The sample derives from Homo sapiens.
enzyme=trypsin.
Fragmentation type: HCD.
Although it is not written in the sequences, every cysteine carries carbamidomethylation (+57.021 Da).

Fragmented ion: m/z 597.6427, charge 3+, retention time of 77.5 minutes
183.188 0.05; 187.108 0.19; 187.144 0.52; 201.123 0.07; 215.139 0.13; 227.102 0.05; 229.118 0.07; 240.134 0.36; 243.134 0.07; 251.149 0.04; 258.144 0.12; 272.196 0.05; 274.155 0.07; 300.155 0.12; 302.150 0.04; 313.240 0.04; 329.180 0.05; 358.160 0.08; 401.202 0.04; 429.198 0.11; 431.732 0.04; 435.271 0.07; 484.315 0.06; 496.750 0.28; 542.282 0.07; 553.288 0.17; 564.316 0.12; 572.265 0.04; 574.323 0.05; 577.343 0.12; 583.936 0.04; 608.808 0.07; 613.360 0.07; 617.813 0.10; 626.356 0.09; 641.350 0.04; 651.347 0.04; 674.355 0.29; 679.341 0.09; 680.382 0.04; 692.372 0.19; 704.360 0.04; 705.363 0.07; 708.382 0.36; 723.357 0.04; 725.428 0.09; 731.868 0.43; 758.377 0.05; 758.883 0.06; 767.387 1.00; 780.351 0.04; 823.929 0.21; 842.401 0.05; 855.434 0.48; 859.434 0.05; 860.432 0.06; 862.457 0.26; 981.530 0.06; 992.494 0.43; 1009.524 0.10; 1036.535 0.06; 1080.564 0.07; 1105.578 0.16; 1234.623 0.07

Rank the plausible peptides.
1) [Carbamyl]-TIADLELHYQEFIR 0.99

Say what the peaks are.
435.271 [y3 +FIR], 564.316 [y4 +E], 692.372 [y5 +Q], 855.434 [y6 +Y], 992.494 [y7 +H], 496.750 [y7^2+], 1105.578 [y8 +L], 553.288 [y8^2+], 1234.623 [y9 +E], 617.813 [y9^2+], 674.355 [y10^2+ +L], 731.868 [y11^2+ +D], 767.387 [y12^2+ +A], 823.929 [y13^2+ +I], 258.144 [b2 +[Carbamyl]-TI], 329.180 [b3 +A], 608.808 [y9-18^2+], 723.357 [y11-17^2+], 758.377 [y12-18^2+], 240.134 [b2-18], 201.123 [int DL-28], 215.139 [int LE-28], 229.118 [int DL], 243.134 [int LE], 251.149 [int LH], 300.155 [int IAD], 358.160 [int DLE], 429.198 [int ADLE], 758.883 [y12-18^2+ isotope]

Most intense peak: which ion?
The ion y12^2+ accounts for m/z 767.387: the last 12 residues (ADLELHYQEFIR), charge 2+.

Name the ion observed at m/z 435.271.
That peak, m/z 435.271, is y3: the last 3 residues (FIR), charge 1+.

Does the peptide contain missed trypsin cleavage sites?
There are none.

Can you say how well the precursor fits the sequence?
Since the calculated m/z is 597.6406, the error works out to +3.6 ppm.